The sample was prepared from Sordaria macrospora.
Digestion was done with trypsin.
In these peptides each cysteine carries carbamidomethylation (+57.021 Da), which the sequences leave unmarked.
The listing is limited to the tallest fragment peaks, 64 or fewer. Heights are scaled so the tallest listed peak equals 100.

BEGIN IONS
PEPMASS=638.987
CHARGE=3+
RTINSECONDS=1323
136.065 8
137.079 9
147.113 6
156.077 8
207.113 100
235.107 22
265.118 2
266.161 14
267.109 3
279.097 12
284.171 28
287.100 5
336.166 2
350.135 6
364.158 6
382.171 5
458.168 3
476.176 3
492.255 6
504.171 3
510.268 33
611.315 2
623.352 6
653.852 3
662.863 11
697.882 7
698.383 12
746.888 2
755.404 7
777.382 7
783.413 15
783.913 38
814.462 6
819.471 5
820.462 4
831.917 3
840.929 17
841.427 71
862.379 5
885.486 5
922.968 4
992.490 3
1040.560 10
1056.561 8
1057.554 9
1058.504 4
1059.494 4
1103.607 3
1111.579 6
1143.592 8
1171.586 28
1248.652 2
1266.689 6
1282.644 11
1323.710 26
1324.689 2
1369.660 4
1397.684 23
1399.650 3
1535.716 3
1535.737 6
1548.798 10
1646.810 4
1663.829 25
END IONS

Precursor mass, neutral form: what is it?
Neutral mass = 3 × (m/z − 1.00728) = 1913.939 Da.

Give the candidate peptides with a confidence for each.
AYDGNAGYQRPVLPEHK (0.99)

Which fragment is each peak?
147.113 -> y1; 207.113 -> y3^2; 235.107 -> b2; 266.161 -> y2-H2O; 267.109 -> EH internal; 279.097 -> YD internal; 284.171 -> y2; 287.100 -> DGN internal; 350.135 -> b3; 492.255 -> y4-H2O; 504.171 -> b5-NH3; 510.268 -> y4; 623.352 -> y5; 653.852 -> y11-NH3^2; 697.882 -> y12^2; 783.413 -> y14^2; 819.471 -> y7; 831.917 -> y15-H2O^2; 840.929 -> y15^2; 1266.689 -> y10; 1323.710 -> y11; 1548.798 -> y14-NH3; 1663.829 -> y15-NH3

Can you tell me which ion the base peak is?
m/z 207.113 is assigned as y3^2, that is, the last 3 residues (EHK), charge 2+.

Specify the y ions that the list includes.
y1, y2, y3, y4, y5, y7, y10, y11, y12, y14 and y15.

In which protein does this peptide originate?
HypA protein (SMACR_02639, A0A8S9A2Q6), residues 144 to 160.

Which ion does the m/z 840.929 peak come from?
The peak at m/z 840.929 is the ion y15^2, which here means the last 15 residues (DGNAGYQRPVLPEHK), charge 2+.